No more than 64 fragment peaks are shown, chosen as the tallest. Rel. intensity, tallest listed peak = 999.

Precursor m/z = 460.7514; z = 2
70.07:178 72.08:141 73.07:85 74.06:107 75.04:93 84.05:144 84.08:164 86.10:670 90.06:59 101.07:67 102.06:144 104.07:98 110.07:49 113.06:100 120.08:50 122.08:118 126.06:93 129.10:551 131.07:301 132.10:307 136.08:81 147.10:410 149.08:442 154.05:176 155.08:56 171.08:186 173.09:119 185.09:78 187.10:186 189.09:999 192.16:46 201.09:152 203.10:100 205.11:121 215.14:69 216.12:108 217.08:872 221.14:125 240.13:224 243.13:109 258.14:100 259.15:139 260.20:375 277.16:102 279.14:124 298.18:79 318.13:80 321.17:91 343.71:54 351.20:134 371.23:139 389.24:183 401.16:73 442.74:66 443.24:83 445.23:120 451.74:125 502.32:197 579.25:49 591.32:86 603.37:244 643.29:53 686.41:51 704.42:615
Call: SETTLEKL 98%
Modified residues: none
Chemical formula: C39H69N9O16
Calculated monoisotopic mass: 919.4862 Da
Explained intensity: 55%
Bond coverage: 6 of 7
Taxon: Homo sapiens
Neutral mass: 919.488 Da
Order not fixed by the main ion series: S1-E2
Peak assignments: 132.10 = y1+, 260.20 = y2+, 389.24 = y3+, 502.32 = y4+, 603.37 = y5+, 704.42 = y6+, 217.08 = b2+, 318.13 = b3+, 371.23 = y3-H2O+, 686.41 = y6-H2O+, 343.71 = y6-H2O++, 401.16 = b4-H2O+, 643.29 = b6-H2O+, 189.09 = a2+, 451.74 = p-H2O++, 185.09 = int(TT-H2O), 203.10 = int(TT), 215.14 = int(TL), 240.13 = int(EK-H2O), 243.13 = int(LE), 258.14 = int(EK), 445.23 = int(ETTL), 74.06 = imm T, 84.05 = imm E-H2O, 84.08 = imm K-NH3, 86.10 = imm L/I, 102.06 = imm E

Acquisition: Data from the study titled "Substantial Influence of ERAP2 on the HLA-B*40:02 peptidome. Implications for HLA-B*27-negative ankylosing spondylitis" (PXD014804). Sampled organism(s): Homo sapiens. Sample details: strain: HMy2.C1R transfected with HLA-B*40:02; material: B lymphoblastoid cells; extract: HLA class I-bound peptides (W6/32 immunoaffinity, acid elution). Undigested sample; no protease applied. These are HCD spectra acquired on Q Exactive.